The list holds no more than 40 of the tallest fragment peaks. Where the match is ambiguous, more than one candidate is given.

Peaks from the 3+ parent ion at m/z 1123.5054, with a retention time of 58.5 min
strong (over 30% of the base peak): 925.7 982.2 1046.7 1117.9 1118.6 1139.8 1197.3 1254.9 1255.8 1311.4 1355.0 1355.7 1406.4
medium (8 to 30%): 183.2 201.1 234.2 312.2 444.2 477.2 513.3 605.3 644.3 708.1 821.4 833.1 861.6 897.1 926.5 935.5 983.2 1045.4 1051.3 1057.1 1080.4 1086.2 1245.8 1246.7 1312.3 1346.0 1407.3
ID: LSENNCSLDDWEIGAGHLSSSAFNSEKNESK, 0.99
Modified residues: none | Calculated monoisotopic mass: 3367.4899 Da | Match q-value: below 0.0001 | Protein match: LIM domain and actin-binding protein 1 (Lima1, Q9ERG0) | Protein positions: 224-254 | Organism: Mus musculus | Neutral mass: 3367.494 Da | Residues the ladder does not order: E3-N4, H17-L18, S19-F23, S25-E26, N28-E29, S30-K31
Fragment annotation: b2-H2O 183.2; b2 201.1; y2 234.2; b3-H2O 312.2; b4 444.2; y4 477.2; y5 605.3; b6-NH3 644.3; y13^2 708.1; y7 821.4; y15^2 833.1; y16^2 861.6; y17^2 897.1; y18^2 925.7; y8 935.5; y19^2 982.2; y20^2 1046.7; y29^3 1057.1; y30^3 1086.2; prec-H2O^3 1117.9; y21^2 1139.8; y22^2 1197.3; y23-H2O^2 1245.8; y23^2 1254.9; y24^2 1311.4; y25^2 1355.0; y26^2 1406.4

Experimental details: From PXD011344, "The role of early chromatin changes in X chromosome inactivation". The sample analysed here came from Mus musculus. The sample: strain: TX1072 female embryonic stem cell line or derived clone; material: embryonic stem cell nuclear extract; extract: anti-FLAG immunoprecipitation, on-bead digest. Protease used: trypsin. Acquired on Orbitrap Fusion with HCD. The fragment scans are low resolution (about ±0.5 m/z).